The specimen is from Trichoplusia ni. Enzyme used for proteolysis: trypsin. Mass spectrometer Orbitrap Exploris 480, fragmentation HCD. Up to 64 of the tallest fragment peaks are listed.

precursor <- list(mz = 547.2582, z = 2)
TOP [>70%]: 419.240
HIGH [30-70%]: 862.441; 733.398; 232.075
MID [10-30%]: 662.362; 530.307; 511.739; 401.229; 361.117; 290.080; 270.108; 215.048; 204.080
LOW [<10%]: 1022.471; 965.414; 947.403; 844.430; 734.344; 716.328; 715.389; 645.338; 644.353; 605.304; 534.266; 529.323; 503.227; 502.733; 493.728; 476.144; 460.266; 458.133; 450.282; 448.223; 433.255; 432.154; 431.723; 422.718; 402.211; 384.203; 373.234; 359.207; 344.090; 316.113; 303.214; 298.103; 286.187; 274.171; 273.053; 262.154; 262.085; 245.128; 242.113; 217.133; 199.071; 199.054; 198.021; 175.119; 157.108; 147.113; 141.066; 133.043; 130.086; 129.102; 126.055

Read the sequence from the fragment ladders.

Precursor m/z 547.2582 at 2+ works out to 1092.502 Da neutral mass.

y ladder (C-terminus first), start = water + proton (19.018):
y1 147.113: +128.095 = K
y2 303.214: +156.101 = R
y3 450.282: +147.068 = F
y5 662.362: +212.080 = a gap (could be D + P, in either order)
y6 733.398: +71.036 = A
y7 862.441: +129.043 = E
y8 1022.471: +160.030 = C(+57.02)
Step from the final y ion to the whole peptide (MH+): 71.04 = A

b series, reading in from the N-terminus, initial value a proton (1.007):
b2 232.075: +231.068 = a gap (could be A + C(+57.02), in either order)
b3 361.117: +129.042 = E
b4 432.154: +71.037 = A
b 947.403: +515.249 = a stretch of undetermined residues
Remaining mass between the last b ion and MH+ - H2O: 128.10 = K

Result: AC[+57.0215]EA(212.080 Da)FRK, incomplete where a mass is shown.

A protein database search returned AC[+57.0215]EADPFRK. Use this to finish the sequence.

212.080 = DP (calculated 212.080)
Whole peptide: calculated 1092.502 Da, measured 1092.502.

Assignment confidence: 99%
Peak assignments: {"147.113": "y1+", "303.214": "y2+", "450.282": "y3+", "274.171": "y4++", "662.362": "y5+", "733.398": "y6+", "862.441": "y7+", "431.723": "y7++", "1022.471": "y8+", "511.739": "y8++", "232.075": "b2+", "361.117": "b3+", "432.154": "b4+", "947.403": "b8+", "129.102": "y1-H2O+", "130.086": "y1-NH3+", "286.187": "y2-NH3+", "433.255": "y3-NH3+", "529.323": "y4-H2O+", "530.307": "y4-NH3+", "644.353": "y5-H2O+", "645.338": "y5-NH3+", "715.389": "y6-H2O+", "844.430": "y7-H2O+", "422.718": "y7-H2O++", "502.733": "y8-H2O++", "503.227": "y8-NH3++", "204.080": "a2+", "217.133": "PF-CO internal", "245.128": "PF internal", "262.085": "C[+57.0215]E-CO internal", "290.080": "C[+57.0215]E internal", "298.103": "EAD-H2O internal", "316.113": "EAD internal", "401.229": "PFR internal", "476.144": "C[+57.0215]EAD internal", "133.043": "imm C(cam)"}